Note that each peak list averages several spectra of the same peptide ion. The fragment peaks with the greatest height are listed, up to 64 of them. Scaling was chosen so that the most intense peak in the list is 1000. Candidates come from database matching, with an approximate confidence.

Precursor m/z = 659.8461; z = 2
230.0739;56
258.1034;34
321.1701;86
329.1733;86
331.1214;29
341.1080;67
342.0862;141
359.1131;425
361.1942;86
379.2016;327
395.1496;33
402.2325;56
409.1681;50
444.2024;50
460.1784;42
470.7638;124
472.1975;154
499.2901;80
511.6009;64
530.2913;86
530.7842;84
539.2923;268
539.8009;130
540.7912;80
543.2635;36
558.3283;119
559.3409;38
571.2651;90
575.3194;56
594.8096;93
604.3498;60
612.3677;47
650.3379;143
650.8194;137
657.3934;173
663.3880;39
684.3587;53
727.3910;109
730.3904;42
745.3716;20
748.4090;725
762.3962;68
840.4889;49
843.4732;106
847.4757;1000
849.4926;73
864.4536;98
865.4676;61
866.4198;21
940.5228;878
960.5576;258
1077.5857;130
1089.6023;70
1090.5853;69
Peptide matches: {"DNEIVSGIAVSSK": 0.99}
Modifications: none | Monoisotopic mass: 1317.6776 Da
Interpreted peaks:
847.4757	y9
748.4090	y8
359.1131	b3
960.5576	y10
472.1975	b4
342.0862	b3-NH3
571.2651	b5
329.1733	SGIA internal
321.1701	y3
1089.6023	y11
341.1080	b3-H2O
604.3498	y6
230.0739	b2
402.2325	y4-H2O
444.2024	a4
730.3904	y8-H2O
543.2635	a5
331.1214	a3

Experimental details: The specimen is from Zea mays. MS2 fragmentation method: CID.